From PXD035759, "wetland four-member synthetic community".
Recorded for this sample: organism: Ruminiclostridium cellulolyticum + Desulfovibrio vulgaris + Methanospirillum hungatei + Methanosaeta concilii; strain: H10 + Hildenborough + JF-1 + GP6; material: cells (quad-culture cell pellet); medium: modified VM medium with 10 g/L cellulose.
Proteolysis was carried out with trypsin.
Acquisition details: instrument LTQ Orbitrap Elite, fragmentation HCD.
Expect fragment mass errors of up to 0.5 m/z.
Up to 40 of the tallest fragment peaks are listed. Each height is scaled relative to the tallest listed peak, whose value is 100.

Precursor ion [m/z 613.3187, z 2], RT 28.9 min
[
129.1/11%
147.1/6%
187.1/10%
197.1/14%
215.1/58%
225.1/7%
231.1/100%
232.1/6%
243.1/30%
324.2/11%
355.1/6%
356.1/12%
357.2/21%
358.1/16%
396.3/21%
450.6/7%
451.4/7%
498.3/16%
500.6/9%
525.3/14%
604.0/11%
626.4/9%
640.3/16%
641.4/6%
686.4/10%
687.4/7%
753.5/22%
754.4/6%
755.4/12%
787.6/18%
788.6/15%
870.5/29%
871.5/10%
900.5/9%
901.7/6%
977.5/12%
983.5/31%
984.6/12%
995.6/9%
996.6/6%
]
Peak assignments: 231.1 [y2 +PD]; 498.3 [y5 +PGI]; 626.4 [y6 +K]; 755.4 [y7 +E]; 870.5 [y8 +D]; 983.5 [y9 +I]; 243.1 [b2 +EI]; 356.1 [b3 +I]; 995.6 [b9]; 225.1 [b2-H2O]; 977.5 [b9-H2O]; 215.1 [a2]; 871.5 [y8 iso1]; 984.6 [y9 iso1]; 996.6 [b9 iso1]
Suggested sequence: EIIDEKPGIPD - confident, 99%
Modified residues: none
Elemental formula: C54H88N12O20
Theoretical neutral mass: 1224.6238 Da
Precursor error: -0.8 ppm
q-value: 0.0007
Organism: Ruminiclostridium cellulolyticum
Peptide ends: one end was not made by the enzyme
Order taken from the database: E1-I2, P7-I9, P10-D11